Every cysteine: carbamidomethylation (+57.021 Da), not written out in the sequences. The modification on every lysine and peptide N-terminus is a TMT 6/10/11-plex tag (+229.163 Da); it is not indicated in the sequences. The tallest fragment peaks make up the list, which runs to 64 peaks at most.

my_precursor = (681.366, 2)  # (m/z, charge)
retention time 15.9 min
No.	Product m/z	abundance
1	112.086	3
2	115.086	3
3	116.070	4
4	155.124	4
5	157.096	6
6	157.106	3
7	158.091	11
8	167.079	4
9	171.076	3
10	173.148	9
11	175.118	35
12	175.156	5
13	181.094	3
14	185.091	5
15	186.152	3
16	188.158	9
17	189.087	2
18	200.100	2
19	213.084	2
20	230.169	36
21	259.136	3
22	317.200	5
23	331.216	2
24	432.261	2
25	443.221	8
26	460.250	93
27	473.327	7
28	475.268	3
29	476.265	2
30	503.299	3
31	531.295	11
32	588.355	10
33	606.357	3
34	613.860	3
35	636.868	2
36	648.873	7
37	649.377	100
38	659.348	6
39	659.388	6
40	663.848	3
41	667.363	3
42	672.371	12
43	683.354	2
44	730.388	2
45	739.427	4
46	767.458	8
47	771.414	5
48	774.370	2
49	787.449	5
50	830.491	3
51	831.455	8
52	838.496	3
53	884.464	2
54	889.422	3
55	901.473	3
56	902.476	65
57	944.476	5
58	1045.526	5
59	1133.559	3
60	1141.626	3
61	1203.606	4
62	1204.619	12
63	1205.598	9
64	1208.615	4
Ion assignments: 112.086 = imm. R-NH3, 157.096 = int(PS-CO), 157.106 = y1-H2O, 158.091 = y1-NH3, 167.079 = int(PS-H2O), 171.076 = int(ST-H2O), 175.118 = y1, 185.091 = int(PS), 189.087 = int(ST), 200.100 = int(AQ), 213.084 = int(DP), 230.169 = whole tag, 259.136 = y2-NH3, 317.200 = b1, 443.221 = y4-NH3, 460.250 = y4, 475.268 = b3, 588.355 = b4, 659.388 = b5, 774.370 = y7, 787.449 = b6, 884.464 = b7-H2O, 902.476 = b7, 944.476 = y9, 1045.526 = y10
Shortlist:
* STGLAQDPSTR, probability 99%
Modifications: only the fixed ones
Calculated monoisotopic mass: 1360.7149 Da
Bond coverage: 8 of 10
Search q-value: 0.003
Protein match: Photosystem I P700 chlorophyll a apoprotein A2 (psaB, A0A0S2ID14)
Peptide ends: one end was not made by the enzyme

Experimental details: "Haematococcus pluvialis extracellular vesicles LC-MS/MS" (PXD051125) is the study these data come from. EVs isolated from culture medium; proteins extracted with an exosome protein kit, reduced with DTT, alkylated with iodoacetamide, trypsin digested, C18 desalted, TMT labelled, HPLC fractionated, LC-MS/MS, MaxQuant. Experimental condition: organism: Haematococcus pluvialis; material: extracellular vesicles from culture medium; treatment: high light (350 µmol/m2/s) and sodium acetate (45 mM) stress; extract: exosome protein extraction kit, tryptic peptides; method: TMT labelling, HPLC fractionation, LC-MS/MS. Proteins were digested with trypsin.